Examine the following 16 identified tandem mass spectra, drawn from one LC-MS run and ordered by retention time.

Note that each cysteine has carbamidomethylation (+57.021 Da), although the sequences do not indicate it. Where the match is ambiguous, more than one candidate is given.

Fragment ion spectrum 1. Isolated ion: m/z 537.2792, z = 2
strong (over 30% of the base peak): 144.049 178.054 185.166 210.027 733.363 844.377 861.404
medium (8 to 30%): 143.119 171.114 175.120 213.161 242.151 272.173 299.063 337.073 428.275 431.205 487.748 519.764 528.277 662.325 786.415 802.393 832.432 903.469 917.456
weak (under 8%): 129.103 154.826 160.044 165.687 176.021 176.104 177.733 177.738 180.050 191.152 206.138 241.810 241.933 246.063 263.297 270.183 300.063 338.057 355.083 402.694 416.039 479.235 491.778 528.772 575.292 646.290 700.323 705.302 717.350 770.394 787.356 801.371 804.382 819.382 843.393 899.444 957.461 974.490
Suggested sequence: VIGSCERPR (prob. 0.99)
Theoretical neutral mass: 1072.5448 Da
Labelled peaks:
175.12 → y1 +R
272.17 → y2 +P
428.28 → y3 +R
717.35 → y5 +CE
804.38 → y6 +S
402.69 → y6²⁺
861.40 → y7 +G
431.21 → y7²⁺
974.49 → y8 +I
487.75 → y8²⁺
213.16 → b2 +VI
270.18 → b3 +G
646.29 → b6 +SCE
802.39 → b7 +R
899.44 → b8 +P
700.32 → y5-NH3
787.36 → y6-NH3
843.39 → y7-H2O
844.38 → y7-NH3
957.46 → y8-NH3
479.24 → y8-NH3²⁺
185.17 → a2
528.28 → precursor-H2O²⁺
528.77 → precursor-NH3²⁺
143.12 → int IG-CO
171.11 → int IG

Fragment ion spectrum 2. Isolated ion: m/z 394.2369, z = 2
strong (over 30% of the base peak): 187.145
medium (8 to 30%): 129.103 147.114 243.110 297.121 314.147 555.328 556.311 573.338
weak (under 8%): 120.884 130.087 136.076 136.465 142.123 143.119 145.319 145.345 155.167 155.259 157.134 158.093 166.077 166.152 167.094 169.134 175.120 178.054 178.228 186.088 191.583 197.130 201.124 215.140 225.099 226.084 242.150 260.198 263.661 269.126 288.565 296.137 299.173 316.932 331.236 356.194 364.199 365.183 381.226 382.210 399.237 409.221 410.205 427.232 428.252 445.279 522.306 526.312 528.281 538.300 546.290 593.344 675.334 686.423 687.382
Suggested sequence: TIQNAIK (prob. 0.99)
Theoretical neutral mass: 786.4600 Da
Labelled peaks:
147.11 → y1 +K
260.20 → y2 +I
331.24 → y3 +A
445.28 → y4 +N
573.34 → y5 +Q
686.42 → y6 +I
215.14 → b2 +TI
528.28 → b5 +QNA
129.10 → y1-H2O
130.09 → y1-NH3
428.25 → y4-NH3
556.31 → y5-NH3
197.13 → b2-H2O
187.15 → a2
158.09 → int NA-CO
186.09 → int NA
242.15 → int IQ
243.11 → int QN
299.17 → int NAI
314.15 → int QNA
356.19 → int IQN
427.23 → int IQNA

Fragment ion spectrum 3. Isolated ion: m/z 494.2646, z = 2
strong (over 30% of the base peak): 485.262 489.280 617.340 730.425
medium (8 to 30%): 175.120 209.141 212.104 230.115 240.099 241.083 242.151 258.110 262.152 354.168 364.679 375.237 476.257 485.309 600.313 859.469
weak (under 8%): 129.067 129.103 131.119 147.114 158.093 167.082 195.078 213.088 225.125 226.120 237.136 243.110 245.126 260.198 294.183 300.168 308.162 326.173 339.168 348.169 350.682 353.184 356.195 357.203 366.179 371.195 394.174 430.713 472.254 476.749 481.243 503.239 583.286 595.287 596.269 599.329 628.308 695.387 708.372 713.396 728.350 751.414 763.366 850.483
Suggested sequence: QELQNISR (prob. 0.99)
Theoretical neutral mass: 986.5145 Da
Labelled peaks:
175.12 → y1 +R
262.15 → y2 +S
375.24 → y3 +I
489.28 → y4 +N
617.34 → y5 +Q
730.43 → y6 +L
859.47 → y7 +E
258.11 → b2 +QE
371.20 → b3 +L
158.09 → y1-NH3
245.13 → y2-NH3
472.25 → y4-NH3
599.33 → y5-H2O
600.31 → y5-NH3
300.17 → y5-H2O²⁺
713.40 → y6-NH3
357.20 → y6-NH3²⁺
240.10 → b2-H2O
241.08 → b2-NH3
353.18 → b3-H2O
354.17 → b3-NH3
481.24 → b4-H2O
595.29 → b5-H2O
596.27 → b5-NH3
708.37 → b6-H2O
230.12 → a2
485.26 → precursor-H2O²⁺
242.15 → int LQ
243.11 → int QN
356.20 → int LQN
Further peaks fit a co-eluting peptide: HVEHPQIK, charge 2, m/z 494.27; its peaks: y1 147.11, b2 237.14, y2 260.20, b3 366.18, y4 485.31, b4 503.24, b6 728.35, y6 751.41, y7 850.48

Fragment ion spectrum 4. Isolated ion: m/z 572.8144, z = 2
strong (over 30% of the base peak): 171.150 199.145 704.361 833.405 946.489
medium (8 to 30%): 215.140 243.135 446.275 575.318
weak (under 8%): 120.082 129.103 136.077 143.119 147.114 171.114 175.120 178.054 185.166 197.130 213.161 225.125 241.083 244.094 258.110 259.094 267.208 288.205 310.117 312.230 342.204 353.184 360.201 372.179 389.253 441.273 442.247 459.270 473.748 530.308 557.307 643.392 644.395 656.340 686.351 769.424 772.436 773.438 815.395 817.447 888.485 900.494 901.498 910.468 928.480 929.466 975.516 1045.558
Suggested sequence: VVIEEEGTIR (prob. 0.99)
Theoretical neutral mass: 1143.6136 Da
Labelled peaks:
175.12 → y1 +R
288.21 → y2 +I
389.25 → y3 +T
446.28 → y4 +G
575.32 → y5 +E
704.36 → y6 +E
833.41 → y7 +E
946.49 → y8 +I
473.75 → y8²⁺
1045.56 → y9 +V
199.15 → b2 +VV
312.23 → b3 +I
441.27 → b4 +E
557.31 → y5-H2O
686.35 → y6-H2O
815.40 → y7-H2O
928.48 → y8-H2O
929.47 → y8-NH3
171.15 → a2
185.17 → int VI-CO
197.13 → int TI-H2O
213.16 → int VI
215.14 → int TI
241.08 → int EE-H2O
259.09 → int EE
342.20 → int VIE
372.18 → int IEE
Further peaks fit a co-eluting peptide: EIQEIAVNAR, charge 2, m/z 571.81; its peaks: b2 243.14, y3 360.20, y4 459.27, y5 530.31, y6 643.39, y7 772.44, y8 900.49

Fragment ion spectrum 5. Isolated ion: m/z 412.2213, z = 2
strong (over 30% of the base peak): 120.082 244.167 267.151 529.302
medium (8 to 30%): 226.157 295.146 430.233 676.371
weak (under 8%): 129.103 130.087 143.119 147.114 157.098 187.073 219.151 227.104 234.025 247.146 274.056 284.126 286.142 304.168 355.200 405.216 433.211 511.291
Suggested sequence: FFVGEPK (prob. 0.99)
Theoretical neutral mass: 822.4276 Da
Labelled peaks:
147.11 → y1 +K
244.17 → y2 +P
430.23 → y4 +GE
529.30 → y5 +V
676.37 → y6 +F
295.15 → b2 +FF
129.10 → y1-H2O
130.09 → y1-NH3
226.16 → y2-H2O
355.20 → y3-H2O
511.29 → y5-H2O
267.15 → a2
157.10 → int VG
187.07 → int GE
219.15 → int FV-CO
227.10 → int EP
247.15 → int FV
284.13 → int GEP
286.14 → int VGE
304.17 → int FVG
433.21 → int FVGE
120.08 → imm. F

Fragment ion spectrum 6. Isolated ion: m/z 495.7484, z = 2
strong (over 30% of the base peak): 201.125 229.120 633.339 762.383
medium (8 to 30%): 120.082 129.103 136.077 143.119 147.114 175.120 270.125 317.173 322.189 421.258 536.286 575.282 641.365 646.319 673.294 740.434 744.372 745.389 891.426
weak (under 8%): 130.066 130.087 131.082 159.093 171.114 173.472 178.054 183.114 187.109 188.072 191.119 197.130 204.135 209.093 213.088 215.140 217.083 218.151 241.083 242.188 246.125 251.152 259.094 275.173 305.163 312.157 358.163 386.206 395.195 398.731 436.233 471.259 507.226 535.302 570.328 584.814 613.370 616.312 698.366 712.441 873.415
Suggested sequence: VEEPDVFR (prob. 0.99)
Theoretical neutral mass: 989.4818 Da
Labelled peaks:
175.12 → y1 +R
322.19 → y2 +F
421.26 → y3 +V
536.29 → y4 +D
633.34 → y5 +P
317.17 → y5²⁺
762.38 → y6 +E
891.43 → y7 +E
229.12 → b2 +VE
358.16 → b3 +E
305.16 → y2-NH3
616.31 → y5-NH3
744.37 → y6-H2O
873.42 → y7-H2O
201.13 → a2
213.09 → int PD
241.08 → int EE-H2O
259.09 → int EE
312.16 → int PDV
120.08 → imm. F

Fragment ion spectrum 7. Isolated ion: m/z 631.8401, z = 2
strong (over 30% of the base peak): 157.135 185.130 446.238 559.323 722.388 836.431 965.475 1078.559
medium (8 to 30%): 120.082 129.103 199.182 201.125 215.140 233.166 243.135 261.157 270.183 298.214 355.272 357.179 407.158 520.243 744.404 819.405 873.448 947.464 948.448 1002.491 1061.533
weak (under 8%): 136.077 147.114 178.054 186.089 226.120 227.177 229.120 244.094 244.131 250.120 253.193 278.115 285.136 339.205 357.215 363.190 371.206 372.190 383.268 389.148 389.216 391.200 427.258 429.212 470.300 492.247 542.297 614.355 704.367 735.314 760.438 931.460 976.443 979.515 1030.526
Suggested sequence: AIIENYIGQNK (prob. 0.99)
Theoretical neutral mass: 1261.6667 Da
Labelled peaks:
147.11 → y1 +K
261.16 → y2 +N
389.22 → y3 +Q
446.24 → y4 +G
559.32 → y5 +I
722.39 → y6 +Y
836.43 → y7 +N
965.48 → y8 +E
1078.56 → y9 +I
185.13 → b2 +AI
298.21 → b3 +I
427.26 → b4 +E
704.37 → b6 +NY
129.10 → y1-H2O
244.13 → y2-NH3
371.21 → y3-H2O
372.19 → y3-NH3
429.21 → y4-NH3
542.30 → y5-NH3
819.41 → y7-NH3
947.46 → y8-H2O
948.45 → y8-NH3
1061.53 → y9-NH3
157.14 → a2
186.09 → int GQ
199.18 → int II-CO
215.14 → int IE-CO
227.18 → int II
243.14 → int IE
244.09 → int EN
250.12 → int NY-CO
278.12 → int NY
357.18 → int IEN
389.15 → int ENY-H2O
391.20 → int NYI
407.16 → int ENY
520.24 → int IENY
136.08 → imm. Y

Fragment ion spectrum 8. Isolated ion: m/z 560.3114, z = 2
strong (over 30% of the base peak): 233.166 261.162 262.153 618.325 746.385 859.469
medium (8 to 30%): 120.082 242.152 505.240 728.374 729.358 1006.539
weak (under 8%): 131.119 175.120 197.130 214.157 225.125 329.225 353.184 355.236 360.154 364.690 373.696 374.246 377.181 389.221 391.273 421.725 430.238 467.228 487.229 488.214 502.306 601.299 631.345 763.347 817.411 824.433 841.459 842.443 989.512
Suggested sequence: IFIQLQDSR (prob. 0.99)
Theoretical neutral mass: 1118.6084 Da
Labelled peaks:
175.12 → y1 +R
262.15 → y2 +S
377.18 → y3 +D
505.24 → y4 +Q
618.33 → y5 +L
746.39 → y6 +Q
373.70 → y6²⁺
859.47 → y7 +I
430.24 → y7²⁺
1006.54 → y8 +F
261.16 → b2 +IF
374.25 → b3 +I
502.31 → b4 +Q
360.15 → y3-NH3
487.23 → y4-H2O
488.21 → y4-NH3
601.30 → y5-NH3
728.37 → y6-H2O
729.36 → y6-NH3
364.69 → y6-H2O²⁺
842.44 → y7-NH3
421.73 → y7-NH3²⁺
989.51 → y8-NH3
841.46 → b7-NH3
233.17 → a2
214.16 → int IQ-CO
242.15 → int IQ
355.24 → int IQL
389.22 → int FIQ
120.08 → imm. F

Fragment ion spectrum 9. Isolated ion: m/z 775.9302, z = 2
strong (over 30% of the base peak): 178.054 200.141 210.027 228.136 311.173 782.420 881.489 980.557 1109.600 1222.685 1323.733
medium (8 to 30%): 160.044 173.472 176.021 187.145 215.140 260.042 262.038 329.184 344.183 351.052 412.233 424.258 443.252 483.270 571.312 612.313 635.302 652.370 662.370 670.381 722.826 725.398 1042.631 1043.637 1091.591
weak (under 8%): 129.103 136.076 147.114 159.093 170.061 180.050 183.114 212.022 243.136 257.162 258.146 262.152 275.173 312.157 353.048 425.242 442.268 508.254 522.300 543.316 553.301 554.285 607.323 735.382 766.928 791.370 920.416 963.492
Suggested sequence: NLTLEVVGLEAHQK (prob. 0.99)
Theoretical neutral mass: 1549.8464 Da
Labelled peaks:
147.11 → y1 +K
275.17 → y2 +Q
412.23 → y3 +H
483.27 → y4 +A
612.31 → y5 +E
725.40 → y6 +L
782.42 → y7 +G
881.49 → y8 +V
980.56 → y9 +V
1109.60 → y10 +E
1222.69 → y11 +L
1323.73 → y12 +T
662.37 → y12²⁺
228.14 → b2 +NL
329.18 → b3 +T
442.27 → b4 +L
571.31 → b5 +E
670.38 → b6 +V
129.10 → y1-H2O
257.16 → y2-H2O
258.15 → y2-NH3
1091.59 → y10-H2O
311.17 → b3-H2O
312.16 → b3-NH3
424.26 → b4-H2O
425.24 → b4-NH3
553.30 → b5-H2O
554.29 → b5-NH3
652.37 → b6-H2O
200.14 → a2
543.32 → a5
766.93 → precursor-H2O²⁺
187.15 → int LT-CO
215.14 → int LT
243.14 → int LE
344.18 → int TLE
443.25 → int TLEV

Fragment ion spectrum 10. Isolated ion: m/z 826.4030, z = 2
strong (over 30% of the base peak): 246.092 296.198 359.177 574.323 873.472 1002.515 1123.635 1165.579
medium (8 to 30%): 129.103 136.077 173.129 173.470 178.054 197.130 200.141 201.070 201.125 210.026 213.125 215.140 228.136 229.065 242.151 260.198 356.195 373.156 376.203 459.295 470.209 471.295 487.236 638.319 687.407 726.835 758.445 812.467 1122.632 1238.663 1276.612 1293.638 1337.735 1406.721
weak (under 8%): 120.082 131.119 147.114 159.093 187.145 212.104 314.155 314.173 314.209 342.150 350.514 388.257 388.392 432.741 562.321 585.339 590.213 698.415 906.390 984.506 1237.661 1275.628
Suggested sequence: MNLQYEDAIDAQLK (prob. 0.99)
Theoretical neutral mass: 1650.7923 Da
Labelled peaks:
147.11 → y1 +K
260.20 → y2 +L
388.26 → y3 +Q
459.30 → y4 +A
574.32 → y5 +D
687.41 → y6 +I
758.45 → y7 +A
873.47 → y8 +D
1002.52 → y9 +E
1165.58 → y10 +Y
1293.64 → y11 +Q
1406.72 → y12 +L
246.09 → b2 +MN
359.18 → b3 +L
487.24 → b4 +Q
129.10 → y1-H2O
984.51 → y9-H2O
1275.63 → y11-H2O
1276.61 → y11-NH3
638.32 → y11-H2O²⁺
229.07 → b2-NH3
342.15 → b3-NH3
470.21 → b4-NH3
200.14 → int NL-CO
228.14 → int NL
242.15 → int LQ
356.20 → int NLQ
136.08 → imm. Y
Further peaks fit a co-eluting peptide: ITVVDPNVNLNPNLK, charge 2, m/z 825.46; its peaks: b2 215.14, b3 314.21, y4 471.30, y5 585.34, y7 812.47, y10 1122.63, y11 1237.66

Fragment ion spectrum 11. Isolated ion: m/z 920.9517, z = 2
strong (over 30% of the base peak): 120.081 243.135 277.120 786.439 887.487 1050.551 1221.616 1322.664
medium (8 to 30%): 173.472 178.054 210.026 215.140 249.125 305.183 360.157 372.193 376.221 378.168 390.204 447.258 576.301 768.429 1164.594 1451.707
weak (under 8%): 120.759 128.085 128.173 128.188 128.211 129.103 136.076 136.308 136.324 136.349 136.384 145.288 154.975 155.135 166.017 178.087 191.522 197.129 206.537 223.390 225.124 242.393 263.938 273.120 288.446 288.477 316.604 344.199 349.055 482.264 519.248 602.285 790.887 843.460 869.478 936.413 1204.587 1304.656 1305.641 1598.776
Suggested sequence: ELFETGNYTPLEAAGTK (prob. 0.99)
Theoretical neutral mass: 1839.8891 Da
Labelled peaks:
305.18 → y3 +GTK
376.22 → y4 +A
447.26 → y5 +A
576.30 → y6 +E
786.44 → y8 +PL
887.49 → y9 +T
1050.55 → y10 +Y
1164.59 → y11 +N
1221.62 → y12 +G
1322.66 → y13 +T
1451.71 → y14 +E
1598.78 → y15 +F
243.14 → b2 +EL
390.20 → b3 +F
519.25 → b4 +E
129.10 → y1-H2O
768.43 → y8-H2O
869.48 → y9-H2O
1204.59 → y12-NH3
1304.66 → y13-H2O
1305.64 → y13-NH3
790.89 → y15-H2O²⁺
225.12 → b2-H2O
372.19 → b3-H2O
602.29 → b5-H2O
936.41 → b8-H2O
215.14 → a2
249.13 → int FE-CO
273.12 → int TGN
277.12 → int FE
360.16 → int FET-H2O
378.17 → int FET
482.26 → int PLEAA
120.08 → imm. F
136.08 → imm. Y

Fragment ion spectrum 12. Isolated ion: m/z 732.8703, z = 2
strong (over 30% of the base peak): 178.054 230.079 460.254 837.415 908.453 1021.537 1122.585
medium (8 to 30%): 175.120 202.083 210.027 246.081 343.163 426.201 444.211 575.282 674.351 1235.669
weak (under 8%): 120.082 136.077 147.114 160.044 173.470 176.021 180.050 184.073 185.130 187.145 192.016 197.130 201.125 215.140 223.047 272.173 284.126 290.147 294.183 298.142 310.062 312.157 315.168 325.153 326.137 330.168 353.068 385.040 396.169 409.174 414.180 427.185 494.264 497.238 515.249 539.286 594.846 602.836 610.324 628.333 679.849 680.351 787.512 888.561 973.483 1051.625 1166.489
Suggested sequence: NDITLAYVDGIDR (prob. 0.99)
Theoretical neutral mass: 1463.7256 Da
Labelled peaks:
175.12 → y1 +R
290.15 → y2 +D
460.25 → y4 +GI
575.28 → y5 +D
674.35 → y6 +V
837.42 → y7 +Y
908.45 → y8 +A
1021.54 → y9 +L
1122.59 → y10 +T
1235.67 → y11 +I
230.08 → b2 +ND
343.16 → b3 +I
444.21 → b4 +T
628.33 → b6 +LA
325.15 → b3-H2O
326.14 → b3-NH3
426.20 → b4-H2O
427.19 → b4-NH3
539.29 → b5-H2O
610.32 → b6-H2O
202.08 → a2
315.17 → a3
185.13 → int LA
187.15 → int IT-CO
197.13 → int IT-H2O
215.14 → int IT
312.16 → int DIT-H2O
330.17 → int DIT
136.08 → imm. Y

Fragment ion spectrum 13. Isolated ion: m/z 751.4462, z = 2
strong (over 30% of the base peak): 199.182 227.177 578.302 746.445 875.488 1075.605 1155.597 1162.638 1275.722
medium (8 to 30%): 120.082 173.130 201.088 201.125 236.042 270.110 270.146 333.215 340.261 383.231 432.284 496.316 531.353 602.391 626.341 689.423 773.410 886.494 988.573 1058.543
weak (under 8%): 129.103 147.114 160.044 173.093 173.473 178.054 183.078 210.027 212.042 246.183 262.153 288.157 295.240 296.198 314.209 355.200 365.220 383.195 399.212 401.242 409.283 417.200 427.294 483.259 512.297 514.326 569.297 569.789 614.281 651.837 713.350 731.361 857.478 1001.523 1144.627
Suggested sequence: ILLSSLEGSAVVSVK (prob. 0.99)
Theoretical neutral mass: 1500.8763 Da
Labelled peaks:
147.11 → y1 +K
246.18 → y2 +V
333.22 → y3 +S
432.28 → y4 +V
531.35 → y5 +V
602.39 → y6 +A
689.42 → y7 +S
746.45 → y8 +G
875.49 → y9 +E
988.57 → y10 +L
1075.61 → y11 +S
1162.64 → y12 +S
1275.72 → y13 +L
227.18 → b2 +IL
340.26 → b3 +L
427.29 → b4 +S
514.33 → b5 +S
129.10 → y1-H2O
857.48 → y9-H2O
1144.63 → y12-H2O
409.28 → b4-H2O
496.32 → b5-H2O
199.18 → a2
173.13 → int LS-CO
201.13 → int LS
270.15 → int LSS-H2O
288.16 → int LSS
296.20 → int LLS-H2O
314.21 → int LLS
401.24 → int LLSS
417.20 → int SSLE
Further peaks fit a co-eluting peptide: EAFPGDIFNLHSR, charge 2, m/z 751.87; its peaks: b2 201.09, y2 262.15, y3 399.21, y4 512.30, y5 626.34, y6 773.41, y7 886.49, y8 1001.52, y9 1058.54, y10 1155.60

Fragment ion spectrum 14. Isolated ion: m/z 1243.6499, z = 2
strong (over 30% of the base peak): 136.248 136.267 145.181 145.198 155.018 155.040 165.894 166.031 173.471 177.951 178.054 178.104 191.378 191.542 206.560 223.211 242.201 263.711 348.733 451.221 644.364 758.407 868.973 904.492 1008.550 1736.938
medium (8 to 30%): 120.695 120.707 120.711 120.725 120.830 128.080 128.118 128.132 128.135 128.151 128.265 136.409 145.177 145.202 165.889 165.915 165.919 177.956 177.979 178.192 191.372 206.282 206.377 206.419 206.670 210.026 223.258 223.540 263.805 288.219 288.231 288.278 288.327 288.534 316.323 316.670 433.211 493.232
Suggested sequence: SVYTLDAPAQTFAIHLNPLSAEK (prob. 0.90)
Theoretical neutral mass: 2485.2853 Da
Labelled peaks:
644.36 → y6
758.41 → y7 +N
1008.55 → y9 +HL
1736.94 → y16
868.97 → y16²⁺
904.49 → y17²⁺ +A
451.22 → b4
433.21 → b4-H2O

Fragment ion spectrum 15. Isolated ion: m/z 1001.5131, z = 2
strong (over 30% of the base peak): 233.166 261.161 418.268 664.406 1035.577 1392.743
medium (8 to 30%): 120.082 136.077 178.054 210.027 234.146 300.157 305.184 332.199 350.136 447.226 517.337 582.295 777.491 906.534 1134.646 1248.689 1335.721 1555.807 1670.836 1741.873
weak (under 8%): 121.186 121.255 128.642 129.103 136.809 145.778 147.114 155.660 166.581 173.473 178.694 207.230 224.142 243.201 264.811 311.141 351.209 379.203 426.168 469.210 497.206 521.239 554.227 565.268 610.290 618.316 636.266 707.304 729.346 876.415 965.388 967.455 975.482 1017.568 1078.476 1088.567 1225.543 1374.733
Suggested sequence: FIADYGSNVEEIFVLASK (prob. 0.99)
Theoretical neutral mass: 2001.0095 Da
Labelled peaks:
147.11 → y1 +K
234.15 → y2 +S
305.18 → y3 +A
418.27 → y4 +L
517.34 → y5 +V
664.41 → y6 +F
777.49 → y7 +I
906.53 → y8 +E
1035.58 → y9 +E
1134.65 → y10 +V
1248.69 → y11 +N
1335.72 → y12 +S
1392.74 → y13 +G
1555.81 → y14 +Y
1670.84 → y15 +D
1741.87 → y16 +A
261.16 → b2 +FI
332.20 → b3 +A
447.23 → b4 +D
610.29 → b5 +Y
967.46 → b9
1225.54 → b11 +EE
129.10 → y1-H2O
1017.57 → y9-H2O
1374.73 → y13-H2O
233.17 → a2
582.30 → a5
300.16 → int IAD
350.14 → int ADY
120.08 → imm. F
136.08 → imm. Y

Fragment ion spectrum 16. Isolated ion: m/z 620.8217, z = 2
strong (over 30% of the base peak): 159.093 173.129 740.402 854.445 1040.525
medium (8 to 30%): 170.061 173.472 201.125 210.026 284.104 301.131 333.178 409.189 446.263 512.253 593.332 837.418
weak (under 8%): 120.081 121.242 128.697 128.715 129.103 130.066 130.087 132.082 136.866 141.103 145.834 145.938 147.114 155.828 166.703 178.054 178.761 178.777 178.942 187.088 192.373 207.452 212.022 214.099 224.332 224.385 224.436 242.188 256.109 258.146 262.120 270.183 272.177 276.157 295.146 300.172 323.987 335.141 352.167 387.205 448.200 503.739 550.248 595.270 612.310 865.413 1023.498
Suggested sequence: SLWNFFLGEK (prob. 0.99)
Theoretical neutral mass: 1239.6288 Da
Labelled peaks:
147.11 → y1 +K
276.16 → y2 +E
333.18 → y3 +G
446.26 → y4 +L
593.33 → y5 +F
740.40 → y6 +F
854.45 → y7 +N
1040.53 → y8 +W
201.13 → b2 +SL
387.21 → b3 +W
129.10 → y1-H2O
130.09 → y1-NH3
258.15 → y2-H2O
837.42 → y7-NH3
1023.50 → y8-NH3
512.25 → y8-NH3²⁺
173.13 → a2
612.31 → precursor-NH3²⁺
262.12 → int NF
272.18 → int LW-CO
295.15 → int FF
300.17 → int LW
301.13 → int WN
409.19 → int NFF
448.20 → int WNF
595.27 → int WNFF
120.08 → imm. F
159.09 → imm. W

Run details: Organism of origin: Candidatus Kuenenia stuttgartensis. Cell extract of the anammox bacterium Kuenenia stuttgartiensis strain CSTR1 was separated by size exclusion chromatography into 0.5 mL fractions. Each fraction and the crude extract were analysed by shotgun proteomics to map protein elution profiles. French press lysis, SEC (Superdex 200, 100 mM ammonium bicarbonate), GAPDH internal standard, DTT/IAA, trypsin digestion, C18 desalting, nano-LC-MS/MS on Orbitrap Fusion, 60 min gradient. Sample details: run type: fraction series; strain: CSTR1; material: cell extract; extract: size exclusion fraction F3 (0.5 mL); fraction: F3. The proteins had been digested by trypsin. Measured on Orbitrap Fusion (HCD).